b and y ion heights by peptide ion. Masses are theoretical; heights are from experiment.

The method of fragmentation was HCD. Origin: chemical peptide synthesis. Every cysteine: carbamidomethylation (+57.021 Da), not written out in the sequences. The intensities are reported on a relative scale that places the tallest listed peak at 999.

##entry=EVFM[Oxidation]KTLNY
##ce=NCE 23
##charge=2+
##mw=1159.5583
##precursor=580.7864
m/z,Int.,Ion
182.0812,699,y1
229.1183,380,b2
296.1241,509,y2
376.1867,110,b3
376.6860,50,b6^2
393.1967,20,y6^2
409.2082,40,y3
466.7310,999,y7^2
490.2495,180,b8^2
510.2558,20,y4
516.2651,60,y8^2
523.2221,40,b4
638.3508,330,y5
651.3171,20,b5
752.3647,70,b6
785.3862,300,y6
865.4488,190,b7
932.4546,739,y7
979.4918,150,b8

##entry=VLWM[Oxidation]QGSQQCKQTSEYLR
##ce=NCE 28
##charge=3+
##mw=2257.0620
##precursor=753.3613
m/z,Int.,Ion
175.1190,63,y1
213.1598,253,b2
399.2391,139,b3
451.2664,51,y3
512.7747,63,y8^2
546.2745,101,b4
580.3090,38,y4
592.7900,101,y9^2
656.8193,63,y10^2
667.3409,126,y5
674.3331,51,b5
720.8486,51,y11^2
764.3646,114,y12^2
768.3887,202,y6
792.8754,607,y13^2
839.8875,25,b14^2
856.9047,607,y14^2
896.4472,164,y7
930.4224,923,y15^2
1023.4620,999,y16^2
1080.0040,76,y17^2
1184.5729,51,y9

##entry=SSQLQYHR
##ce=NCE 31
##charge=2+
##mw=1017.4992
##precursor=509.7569
m/z,Int.,Ion
175.0713,180,b2
175.1190,490,y1
303.1299,240,b3
312.1779,330,y2
358.6956,70,y5^2
416.2140,150,b4
422.7249,150,y6^2
466.2408,250,y7^2
475.2412,649,y3
603.2997,909,y4
707.3359,20,b6
716.3839,999,y5
844.4424,350,y6
931.4744,20,y7

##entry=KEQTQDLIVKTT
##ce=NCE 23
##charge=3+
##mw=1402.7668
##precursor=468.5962
m/z,Int.,Ion
120.0655,50,y1
221.1132,30,y2
224.6419,30,y4^2
258.1448,20,b2
281.1840,210,y5^2
308.1585,50,b5^2
337.7260,60,y6^2
349.2082,220,y3
365.6719,270,b6^2
386.2034,90,b3
395.2395,20,y7^2
422.2140,100,b7^2
448.2766,949,y4
459.2687,40,y8^2
478.7560,20,b8^2
487.2511,100,b4
509.7926,10,y9^2
561.3607,849,y5
615.3097,70,b5
642.8615,40,b11^2
674.4447,120,y6
730.3366,999,b6
789.4716,170,y7
843.4207,480,b7
956.5048,30,b8
1055.5731,10,b9

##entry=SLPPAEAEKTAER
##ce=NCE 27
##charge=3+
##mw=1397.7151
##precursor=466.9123
m/z,Int.,Ion
175.1190,30,y1
201.1234,90,b2
375.1987,20,y3
402.7141,10,y7^2
467.2354,160,y8^2
476.2463,50,y4
502.7540,20,y9^2
551.2804,310,y10^2
599.8068,999,y11^2
604.3413,20,y5
656.3488,20,y12^2
804.4210,10,y7
933.4636,10,y8